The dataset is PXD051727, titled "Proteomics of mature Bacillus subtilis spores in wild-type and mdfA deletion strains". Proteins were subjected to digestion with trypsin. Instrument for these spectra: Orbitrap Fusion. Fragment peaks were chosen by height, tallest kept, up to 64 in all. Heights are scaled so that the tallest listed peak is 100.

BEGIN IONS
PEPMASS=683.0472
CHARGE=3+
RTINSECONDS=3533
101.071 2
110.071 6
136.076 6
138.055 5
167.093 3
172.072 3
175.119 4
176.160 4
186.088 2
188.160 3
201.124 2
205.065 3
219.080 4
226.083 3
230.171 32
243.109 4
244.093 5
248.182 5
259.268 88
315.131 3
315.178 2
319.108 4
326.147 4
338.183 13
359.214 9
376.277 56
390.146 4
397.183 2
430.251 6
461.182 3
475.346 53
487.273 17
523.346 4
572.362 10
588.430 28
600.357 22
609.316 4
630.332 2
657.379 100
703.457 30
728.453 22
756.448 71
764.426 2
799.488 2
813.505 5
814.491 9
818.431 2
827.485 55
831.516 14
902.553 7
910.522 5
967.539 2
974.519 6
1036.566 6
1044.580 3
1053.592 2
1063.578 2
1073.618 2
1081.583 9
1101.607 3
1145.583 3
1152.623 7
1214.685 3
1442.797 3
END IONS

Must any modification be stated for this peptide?
Yes. Reportable: a TMT 6/10/11-plex tag on the N-terminus, oxidation on M8 and a TMT 6/10/11-plex tag on K16.

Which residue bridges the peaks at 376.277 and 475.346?
Difference 99.069, in line with valine (V) (residue mass 99.068).

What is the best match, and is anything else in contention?
1. (+229.16)-EAGLGVAM(+15.99)GNAQDIVK(+229.16): high, 99%

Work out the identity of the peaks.
| m/z | ion |
|---|---|
| 101.071 | imm. Q |
| 172.072 | int(GN) |
| 186.088 | int(NA) |
| 205.065 | int(M(+15.99)G) |
| 219.080 | int(AM(+15.99)) |
| 230.171 | whole tag |
| 243.109 | int(GNA) |
| 244.093 | int(QD) |
| 315.131 | int(AQD) |
| 319.108 | int(M(+15.99)GN) |
| 359.214 | b1+ |
| 376.277 | y1+ |
| 390.146 | int(AM(+15.99)GN) |
| 430.251 | b2+ |
| 475.346 | y2+ |
| 487.273 | b3+ |
| 572.362 | a4+ |
| 588.430 | y3+ |
| 600.357 | b4+ |
| 657.379 | b5+ |
| 703.457 | y4+ |
| 728.453 | a6+ |
| 756.448 | b6+ |
| 799.488 | a7+ |
| 813.505 | y5-H2O+ |
| 814.491 | y5-NH3+ |
| 827.485 | b7+ |
| 831.516 | y5+ |
| 902.553 | y6+ |
| 910.522 | b8-CH4SO+ |
| 967.539 | b9-CH4SO+ |
| 974.519 | b8+ |
| 1073.618 | y8+ |
| 1081.583 | b10-CH4SO+ |
| 1145.583 | b10+ |
| 1152.623 | b11-CH4SO+ |

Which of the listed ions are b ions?
b1, b2, b3, b4, b5, b6, b7, b8 and b10.

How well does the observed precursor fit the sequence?
Using the theoretical m/z of 683.0468, one obtains an error of +0.6 ppm.